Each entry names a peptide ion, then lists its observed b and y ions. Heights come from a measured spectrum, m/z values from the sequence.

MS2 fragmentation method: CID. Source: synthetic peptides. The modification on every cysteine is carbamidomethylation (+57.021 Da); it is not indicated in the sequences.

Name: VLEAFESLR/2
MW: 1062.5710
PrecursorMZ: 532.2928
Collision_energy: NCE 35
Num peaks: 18
175.119 20 y1
213.160 276 b2
288.203 42 y2
326.177 13 y5++
342.202 131 b3
375.235 145 y3
413.239 145 b4
426.217 73 y7++
482.759 76 y8++
504.278 208 y4
560.308 87 b5
651.346 374 y5
689.350 75 b6
722.383 402 y6
776.383 21 b7
851.426 999 y7
889.467 28 b8
964.510 36 y8

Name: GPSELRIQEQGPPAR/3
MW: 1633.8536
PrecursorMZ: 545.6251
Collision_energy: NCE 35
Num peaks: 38
155.081 10 b2
175.119 30 y1
220.634 81 y4++
242.114 55 b3
246.156 24 y2
249.145 21 y5++
313.174 33 y6++
320.674 8 b6++
343.209 66 y3
371.156 69 b4
377.216 46 b7++
377.696 46 y7++
440.262 426 y4
441.246 236 b8++
441.725 236 y8++
484.240 89 b5
497.283 700 y5
498.267 203 y9++
505.767 181 b9++
569.796 302 b10++
576.318 367 y10++
598.307 165 b11++
625.342 178 y6
632.860 634 y11++
640.341 91 b6
646.833 41 b12++
695.360 19 b13++
697.381 338 y12++
730.878 29 b14++
740.897 999 y13++
753.425 118 b7
754.384 211 y7
881.484 66 b8
882.443 39 y8
995.527 5 y9
1010.527 38 b9
1138.585 3 b10
1195.607 13 b11

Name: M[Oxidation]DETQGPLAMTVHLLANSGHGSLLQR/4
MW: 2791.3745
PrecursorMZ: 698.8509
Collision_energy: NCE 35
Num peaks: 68
263.070 70 b2
265.176 3 y4++
303.178 6 y2
337.203 16 y6++
356.856 10 y10+++
392.112 137 b3
405.733 41 y7++
416.262 11 y3
418.230 9 y12+++
434.243 10 y8++
455.925 26 y13+++
493.160 75 b4
501.611 44 y14+++
534.634 70 y15+++
534.781 70 y10++
568.316 69 y16+++
570.299 96 y11++
611.997 117 y17+++
616.378 48 y5
621.218 65 b5
626.841 111 y12++
635.676 132 y18+++
673.370 155 y19+++
673.399 155 y6
683.383 364 y13++
705.721 59 y20+++
707.335 27 b20+++
714.318 23 b13++
724.728 999 y21+++
726.342 37 b21+++
751.913 156 y14++
755.353 31 b22+++
775.293 63 b7
793.047 59 b23+++
801.097 505 y23+++
801.447 505 y15++
810.458 35 y7
827.402 41 b15++
830.742 55 b24+++
844.111 191 y24+++
851.971 160 y16++
862.921 46 b16++
867.480 28 y8
873.428 13 b25+++
882.454 74 y25+++
888.377 32 b8
917.491 147 y17++
919.942 4 b17++
953.010 109 y18++
954.512 30 y9
959.414 29 b9
1009.552 30 y19++
1058.078 53 y20++
1060.499 12 b20++
1068.554 17 y10
1086.589 124 y21++
1090.454 13 b10
1139.592 9 y11
1150.618 19 y22++
1189.067 3 b23++
1191.502 7 b11
1201.142 7 y23++
1245.609 10 b24++
1252.676 7 y12
1265.663 5 y24++
1290.570 1 b12
1309.639 5 b25++
1502.819 2 y14

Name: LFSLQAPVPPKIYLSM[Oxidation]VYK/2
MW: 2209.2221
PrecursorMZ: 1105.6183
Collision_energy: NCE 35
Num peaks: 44
310.176 11 y2
348.192 22 b3
409.245 18 y3
461.276 5 b4
556.280 17 y4
589.334 37 b5
629.349 12 y10++
643.312 88 y5
646.392 63 b12++
660.372 130 b6
677.876 112 y11++
727.410 8 y12++
756.396 39 y6
757.424 27 b7
775.936 36 y13++
784.466 20 b14++
811.455 104 y14++
827.982 11 b15++
856.493 184 b8
875.484 60 y15++
901.500 49 b16++
919.459 94 y7
932.026 78 y16++
951.034 53 b17++
953.545 18 b9
975.542 177 y17++
1032.543 93 y8
1032.566 93 b18++
1050.598 28 b10
1160.638 28 y9
1178.693 28 b11
1257.691 45 y10
1291.777 216 b12
1354.744 869 y11
1453.812 50 y12
1454.841 62 b13
1550.865 999 y13
1567.925 90 b14
1621.902 222 y14
1654.957 24 b15
1749.961 26 y15
1801.992 17 b16
1863.045 1 y16
1901.061 52 b17

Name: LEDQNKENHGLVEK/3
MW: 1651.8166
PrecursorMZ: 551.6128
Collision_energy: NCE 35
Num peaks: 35
243.134 93 b2
273.168 1 y5++
276.155 18 y2
341.698 43 y6++
358.161 38 b3
375.224 24 y3
398.719 81 y7++
429.204 5 b7++
463.241 16 y8++
486.219 24 b4
486.225 24 b8++
488.308 28 y4
527.288 36 y9++
545.329 136 y5
554.755 2 b9++
583.265 21 b10++
584.309 46 y10++
600.262 8 b5
639.807 125 b11++
648.339 90 y11++
682.388 32 y6
689.341 71 b12++
705.852 999 y12++
728.357 13 b6
753.863 238 b13++
770.374 287 y13++
796.431 21 y7
857.400 37 b7
925.474 14 y8
971.443 13 b8
1053.569 6 y9
1108.502 1 b9
1165.523 2 b10
1167.612 1 y10
1278.607 1 b11

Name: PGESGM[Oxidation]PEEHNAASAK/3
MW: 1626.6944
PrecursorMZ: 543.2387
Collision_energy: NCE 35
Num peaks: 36
155.081 15 b2
218.150 14 y2
224.132 2 y5++
281.153 1 y6++
284.124 107 b3
305.182 19 y3
349.683 69 y7++
371.156 46 b4
376.219 29 y4
414.204 76 y8++
428.178 21 b5
447.256 39 y5
527.252 411 y10++
534.209 54 b10++
561.299 98 y6
575.213 92 b6
591.230 43 b11++
600.769 26 y11++
626.749 45 b12++
629.280 154 y12++
662.267 48 b13++
672.796 410 y13++
698.358 110 y7
705.783 108 b14++
737.317 324 y14++
741.302 38 b15++
765.828 999 y15++
801.308 57 b8
827.401 67 y8
930.351 28 b9
956.443 8 y9
1053.496 106 y10
1181.453 2 b11
1200.531 1 y11
1252.490 1 b12
1344.585 1 y13

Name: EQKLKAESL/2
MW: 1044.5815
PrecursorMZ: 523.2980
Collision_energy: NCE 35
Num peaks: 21
219.134 618 y2
250.147 2 b4++
258.108 123 b2
274.158 2 y5++
314.195 1 b5++
348.177 81 y3
386.203 86 b3
394.747 333 y7++
414.235 55 b7++
419.214 172 y4
457.751 608 b8++
458.777 999 y8++
499.287 122 b4
547.309 781 y5
627.382 108 b5
660.393 859 y6
698.420 43 b6
788.488 644 y7
827.462 158 b7
914.494 69 b8
916.546 5 y8

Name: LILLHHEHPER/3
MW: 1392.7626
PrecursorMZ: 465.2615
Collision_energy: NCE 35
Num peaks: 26
152.584 1 y2++
175.119 94 y1
201.111 52 y3++
227.175 817 b2
269.640 80 y4++
295.705 49 b5++
304.162 18 y2
334.162 54 y5++
340.259 273 b3
364.234 124 b6++
401.214 483 y3
402.691 641 y6++
453.344 222 b4
471.220 999 y7++
538.273 258 y4
545.811 22 b9++
590.402 349 b5
610.333 123 b10++
640.847 692 y10++
667.316 186 y5
727.461 47 b6
804.375 256 y6
856.504 33 b7
941.434 14 y7
993.563 47 b8
1054.518 1 y8

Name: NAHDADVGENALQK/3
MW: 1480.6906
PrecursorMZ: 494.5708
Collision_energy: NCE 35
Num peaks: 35
147.113 49 y1
186.087 30 b2
219.590 1 b4++
230.150 2 y4++
275.171 107 y2
287.171 37 y5++
312.622 16 b6++
351.693 32 y6++
362.156 395 b7++
380.203 595 y7++
388.255 168 y3
390.667 221 b8++
429.738 175 y8++
438.173 16 b4
455.188 566 b9++
459.293 135 y4
487.251 27 y9++
509.210 24 b5
512.210 110 b10++
522.770 1 y10++
547.729 380 b11++
573.336 497 y5
580.283 5 y11++
604.271 310 b12++
624.237 299 b6
648.813 47 y12++
668.300 999 b13++
684.331 13 y13++
702.378 250 y6
723.306 470 b7
759.400 500 y7
780.327 62 b8
858.468 13 y8
909.370 41 b9
1094.450 6 b11

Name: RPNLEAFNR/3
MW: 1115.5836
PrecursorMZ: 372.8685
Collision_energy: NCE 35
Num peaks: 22
145.085 1 y2++
175.119 60 y1
218.619 108 y3++
241.148 65 b4++
254.137 992 y4++
254.161 992 b2
289.162 152 y2
305.669 724 b5++
318.659 70 y5++
341.188 779 b6++
368.204 27 b3
375.201 2 y6++
414.722 88 b7++
432.222 809 y7++
436.230 670 y3
471.743 19 b8++
481.288 252 b4
507.267 999 y4
610.331 160 b5
636.310 145 y5
681.368 50 b6
749.394 1 y6

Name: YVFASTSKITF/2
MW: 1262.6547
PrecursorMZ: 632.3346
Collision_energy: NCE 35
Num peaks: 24
263.139 147 b2
267.134 381 y2
298.176 1 y5++
380.218 26 y3
392.216 4 y7++
410.207 112 b3
442.729 19 b8++
481.245 128 b4
499.271 51 b9++
501.269 89 y9++
508.313 76 y4
549.795 852 b10++
568.277 78 b5
595.345 116 y5
669.324 38 b6
696.393 147 y6
756.356 32 b7
783.425 314 y7
854.462 175 y8
884.451 119 b8
997.535 999 b9
1001.530 469 y9
1098.583 441 b10
1100.599 23 y10

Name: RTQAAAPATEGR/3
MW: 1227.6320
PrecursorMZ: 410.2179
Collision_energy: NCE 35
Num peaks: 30
175.119 13 y1
181.095 2 y3++
193.611 2 b3++
229.130 10 b4++
231.619 10 y4++
232.140 25 y2
258.156 9 b2
264.648 160 b5++
267.138 1 y5++
300.167 454 b6++
315.664 999 y6++
348.693 87 b7++
351.182 105 y7++
361.183 36 y3
384.212 109 b8++
386.215 12 b3
422.220 2 y9++
434.735 55 b9++
457.252 53 b4
462.231 97 y4
486.249 2 y10++
499.257 25 b10++
527.767 12 b11++
528.289 221 b5
533.268 47 y5
599.326 654 b6
630.321 336 y6
701.358 20 y7
767.416 7 b8
772.395 2 y8

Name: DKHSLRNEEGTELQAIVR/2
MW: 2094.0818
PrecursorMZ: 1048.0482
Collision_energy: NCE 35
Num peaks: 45
381.188 3 b3
387.271 4 y3
458.309 12 y4
468.220 2 b4
555.270 1 b9++
558.306 2 y10++
581.304 5 b5
583.781 2 b10++
586.367 9 y5
634.305 1 b11++
679.849 2 y12++
698.826 5 b12++
699.451 87 y6
737.405 22 b6
755.368 12 b13++
757.900 9 y13++
814.442 19 y14++
819.398 15 b14++
828.494 16 y7
851.448 14 b7
854.916 38 b15++
857.958 38 y15++
911.458 33 b16++
926.487 70 y16++
929.541 15 y8
960.992 28 b17++
980.491 53 b8
986.563 161 y9
990.535 999 y17++
1109.533 81 b9
1115.605 79 y10
1166.555 6 b10
1244.648 25 y11
1267.603 4 b11
1358.691 66 y12
1396.645 54 b12
1509.729 9 b13
1514.792 1 y13
1627.876 1 y14
1637.788 9 b14
1708.825 6 b15
1714.908 1 y15
1821.909 6 b16
1851.967 1 y16
1920.977 28 b17

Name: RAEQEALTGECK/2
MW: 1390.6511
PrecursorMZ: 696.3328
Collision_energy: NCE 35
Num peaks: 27
228.146 21 b2
307.143 459 y2
343.167 16 b6++
357.188 67 b3
389.692 3 y7++
436.186 25 y3
450.233 16 b8++
454.213 6 y8++
485.247 72 b4
493.208 236 y4
543.265 17 b10++
582.764 9 y10++
594.255 329 y5
614.289 232 b5
623.280 24 b11++
685.326 201 b6
707.339 60 y6
778.376 139 y7
798.410 512 b7
899.458 337 b8
907.419 35 y8
956.480 146 b9
1035.478 55 y9
1085.522 999 b10
1164.520 26 y10
1235.557 38 y11
1245.553 135 b11